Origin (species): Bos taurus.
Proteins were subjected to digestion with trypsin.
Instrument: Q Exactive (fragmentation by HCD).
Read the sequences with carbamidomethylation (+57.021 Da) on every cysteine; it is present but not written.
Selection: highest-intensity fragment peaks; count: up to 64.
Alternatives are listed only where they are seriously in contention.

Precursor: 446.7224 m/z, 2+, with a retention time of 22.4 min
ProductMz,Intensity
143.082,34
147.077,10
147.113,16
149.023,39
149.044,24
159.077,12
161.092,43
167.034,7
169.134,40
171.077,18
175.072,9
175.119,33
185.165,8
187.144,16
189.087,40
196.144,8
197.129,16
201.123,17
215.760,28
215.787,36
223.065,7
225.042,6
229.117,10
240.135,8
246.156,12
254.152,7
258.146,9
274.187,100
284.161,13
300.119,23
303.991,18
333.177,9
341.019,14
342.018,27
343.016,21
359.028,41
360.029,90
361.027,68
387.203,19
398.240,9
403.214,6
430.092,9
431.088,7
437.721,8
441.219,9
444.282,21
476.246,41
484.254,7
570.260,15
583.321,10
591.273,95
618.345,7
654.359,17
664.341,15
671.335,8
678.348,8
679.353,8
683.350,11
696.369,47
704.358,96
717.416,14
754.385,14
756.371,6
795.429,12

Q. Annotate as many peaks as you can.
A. y1+ at 175.119, y2+ at 274.187, y4+ at 476.246, y5+ at 591.273, y6+ at 704.358, b2+ at 189.087, b2-H2O+ at 171.077, b3-H2O+ at 284.161, a2+ at 161.092, parent-H2O++ at 437.721

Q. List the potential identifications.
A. {"STLDSDVR": "99%"}

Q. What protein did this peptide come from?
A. Retinoic acid induced 14 (RAI14, F1N0H4), residues 468 to 475.

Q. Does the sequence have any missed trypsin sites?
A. No missed sites.

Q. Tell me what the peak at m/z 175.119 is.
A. Ion: y1+. m/z: 175.119. Corresponds to the last residue (R), charge 1+.

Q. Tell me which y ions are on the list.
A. y1, y2, y4, y5 and y6.